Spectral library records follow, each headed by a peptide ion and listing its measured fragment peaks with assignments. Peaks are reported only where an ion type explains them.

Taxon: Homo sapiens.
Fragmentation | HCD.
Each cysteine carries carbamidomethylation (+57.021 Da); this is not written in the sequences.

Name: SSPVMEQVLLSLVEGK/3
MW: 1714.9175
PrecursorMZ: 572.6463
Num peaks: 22
129.102 9 y1-H2O
147.076 19 a2
169.133 22 PV-CO internal
175.072 10 b2
185.165 8 VL-CO internal
197.128 10 PV internal
199.180 6 LL-CO internal
204.134 23 y2
213.160 6 VL internal
227.175 6 LL internal
315.165 17 y3-H2O
333.178 10 y3
342.204 11 LVE internal
432.245 27 y4
457.215 7 PVME internal
545.326 37 y5
585.271 23 PVMEQ internal
632.362 100 y6
684.340 26 PVMEQV internal
745.446 75 y7
759.334 8 b7
858.532 30 y8
ID confidence: very high

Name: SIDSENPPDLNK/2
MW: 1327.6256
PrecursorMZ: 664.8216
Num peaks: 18
102.056 5 immonium E
129.103 6 y1-H2O
147.113 5 y1
173.129 100 a2
201.124 29 b2
203.067 7 DS internal
229.117 7 ID internal
261.156 7 y2
310.141 6 PPD internal
316.151 13 b3
374.240 6 y3
514.216 6 b5-H2O
586.320 11 y5
683.374 77 y6
797.414 18 y7
926.455 5 y8
1013.496 9 y9
1128.516 22 y10
ID confidence: very high